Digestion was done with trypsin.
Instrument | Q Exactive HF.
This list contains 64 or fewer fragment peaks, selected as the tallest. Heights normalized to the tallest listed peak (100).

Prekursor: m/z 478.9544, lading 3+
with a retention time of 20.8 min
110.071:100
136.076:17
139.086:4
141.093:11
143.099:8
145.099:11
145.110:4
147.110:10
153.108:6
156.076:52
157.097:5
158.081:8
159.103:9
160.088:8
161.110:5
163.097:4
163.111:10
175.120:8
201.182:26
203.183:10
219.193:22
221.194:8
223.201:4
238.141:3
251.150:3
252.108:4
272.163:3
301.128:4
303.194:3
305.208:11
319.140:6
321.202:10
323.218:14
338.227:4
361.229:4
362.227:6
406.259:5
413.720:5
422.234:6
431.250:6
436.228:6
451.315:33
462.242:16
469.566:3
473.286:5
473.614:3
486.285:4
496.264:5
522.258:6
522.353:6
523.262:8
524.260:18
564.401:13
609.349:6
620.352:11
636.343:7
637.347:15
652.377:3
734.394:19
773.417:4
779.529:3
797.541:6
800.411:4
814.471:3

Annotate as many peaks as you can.
451.315 -> y1 +K[+304.2054], 564.401 -> y2 +L, 406.259 -> b1 +[+304.2054]-T, 620.352 -> b3 +VD, 734.394 -> b4 +N, 436.228 -> b5(2+) +H, 110.071 -> imm. H, 305.208 -> intact tag

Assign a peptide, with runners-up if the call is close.
[+304.2054]-TVDNHLK[+304.2054]
Est. probability: 95%